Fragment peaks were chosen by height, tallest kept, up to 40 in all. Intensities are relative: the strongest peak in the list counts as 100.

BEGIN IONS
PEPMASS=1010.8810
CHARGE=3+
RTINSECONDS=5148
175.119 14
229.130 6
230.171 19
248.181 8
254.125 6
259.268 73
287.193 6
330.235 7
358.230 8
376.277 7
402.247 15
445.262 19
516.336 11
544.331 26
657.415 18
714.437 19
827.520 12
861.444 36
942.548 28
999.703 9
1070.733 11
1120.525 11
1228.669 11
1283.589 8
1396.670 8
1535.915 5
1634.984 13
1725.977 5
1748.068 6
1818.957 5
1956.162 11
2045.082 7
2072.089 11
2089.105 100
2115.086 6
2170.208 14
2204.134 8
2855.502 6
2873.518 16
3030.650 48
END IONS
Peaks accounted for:
y1	175.12
y4	402.25
y9	861.44
y12	1120.53
y13	1283.59
y14	1396.67
y18	1818.96
y20	2089.11
y21	2204.13
b1	287.19
b2	358.23
b3	445.26
b4	544.33
b5	657.42
b6	714.44
b7	827.52
b8	942.55
b13	1535.92
b14	1634.98
b15	1748.07
b19	2170.21
y2-NH3	229.13
y20-NH3	2072.09
a2	330.24
a4	516.34
parent	3030.65
intact tag	230.17
Peptide matches:
1) [+229.1629]-GASVIGLN[+0.9840]NRPLLVLYGSDTGTAEGVAR: 0.99
Molecular formula: C129[13C]4H221N36[15N]O43 | Matched intensity: 73% | Bond coverage: 16 of 27 | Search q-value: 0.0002 | From protein: Bifunctional cytochrome P450/NADPH--P450 reductase 1 (cypD, O08394) | Measured neutral mass: 3029.621 Da | Order not fixed by the main ion series: N9-R10, P11-L13, G17-D19, T20-E24, G25-A27

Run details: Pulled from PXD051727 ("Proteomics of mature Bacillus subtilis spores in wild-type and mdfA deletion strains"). The specimen is from Bacillus subtilis PY79. Enzyme: trypsin. Note that the instrument was Orbitrap Fusion.